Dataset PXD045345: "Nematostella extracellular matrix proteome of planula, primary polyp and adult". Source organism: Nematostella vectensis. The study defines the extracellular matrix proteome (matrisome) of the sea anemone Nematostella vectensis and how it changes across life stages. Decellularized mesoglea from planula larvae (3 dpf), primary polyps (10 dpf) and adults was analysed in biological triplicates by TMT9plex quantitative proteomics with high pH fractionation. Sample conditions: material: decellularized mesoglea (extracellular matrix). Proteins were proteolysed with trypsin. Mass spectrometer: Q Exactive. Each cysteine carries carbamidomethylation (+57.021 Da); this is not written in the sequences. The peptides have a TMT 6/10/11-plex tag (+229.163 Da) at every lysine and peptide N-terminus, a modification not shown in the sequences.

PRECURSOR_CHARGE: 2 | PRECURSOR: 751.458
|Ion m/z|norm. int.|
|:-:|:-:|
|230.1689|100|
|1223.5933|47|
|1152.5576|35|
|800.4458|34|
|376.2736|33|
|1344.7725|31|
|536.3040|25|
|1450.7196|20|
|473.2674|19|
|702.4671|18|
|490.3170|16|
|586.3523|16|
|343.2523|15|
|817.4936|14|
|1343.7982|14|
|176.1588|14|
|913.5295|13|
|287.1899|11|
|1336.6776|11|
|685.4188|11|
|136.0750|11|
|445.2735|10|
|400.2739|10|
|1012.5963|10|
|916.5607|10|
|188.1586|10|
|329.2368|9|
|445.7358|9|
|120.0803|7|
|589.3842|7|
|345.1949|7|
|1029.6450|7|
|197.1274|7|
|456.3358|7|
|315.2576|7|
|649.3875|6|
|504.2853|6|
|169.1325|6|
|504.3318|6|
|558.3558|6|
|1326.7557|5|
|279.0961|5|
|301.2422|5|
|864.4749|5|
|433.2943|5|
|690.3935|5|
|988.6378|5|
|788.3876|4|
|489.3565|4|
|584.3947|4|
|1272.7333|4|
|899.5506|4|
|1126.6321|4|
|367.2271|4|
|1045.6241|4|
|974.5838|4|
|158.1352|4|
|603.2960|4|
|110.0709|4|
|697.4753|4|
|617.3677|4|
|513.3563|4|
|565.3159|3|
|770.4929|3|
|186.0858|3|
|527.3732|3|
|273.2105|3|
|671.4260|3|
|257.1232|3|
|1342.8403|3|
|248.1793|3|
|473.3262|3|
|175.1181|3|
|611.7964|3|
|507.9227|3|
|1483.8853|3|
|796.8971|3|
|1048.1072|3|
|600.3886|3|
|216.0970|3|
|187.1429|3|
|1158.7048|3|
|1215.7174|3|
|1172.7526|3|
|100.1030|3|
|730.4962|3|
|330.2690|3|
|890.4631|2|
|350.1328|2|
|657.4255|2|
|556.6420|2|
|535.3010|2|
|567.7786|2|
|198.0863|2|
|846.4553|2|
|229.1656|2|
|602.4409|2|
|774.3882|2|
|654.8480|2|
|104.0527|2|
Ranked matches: {"GWLVDLVNK": "firm"}
Modifications: only the fixed ones | Formula: C65[13C]8H118N14[15N]2O17 | Monoisotopic mass: 1500.9070 Da | Share of listed intensity explained: 41% | Bond coverage: 8 of 8 | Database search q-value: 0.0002 | Protein match: ubiquitinyl hydrolase 1 (NEMVEDRAFT_v1g172156, A7SMM5) | Location: 221-229 | Taxon: Nematostella vectensis | Measured neutral mass: 1500.901 Da | Order not shown by the fragments: none
Peak assignments: {"tag ion": 230.1689, "b1": 287.1899, "y1": 376.2736, "a2": 445.2735, "b2": 473.2674, "y2": 490.3170, "a3": 558.3558, "b3": 586.3523, "y3": 589.3842, "a4": 657.4255, "b4": 685.4188, "y4": 702.4671, "b5": 800.4458, "y5": 817.4936, "b6": 913.5295, "y6": 916.5607, "b7": 1012.5963, "y7": 1029.6450, "b8": 1126.6321, "y8": 1215.7174}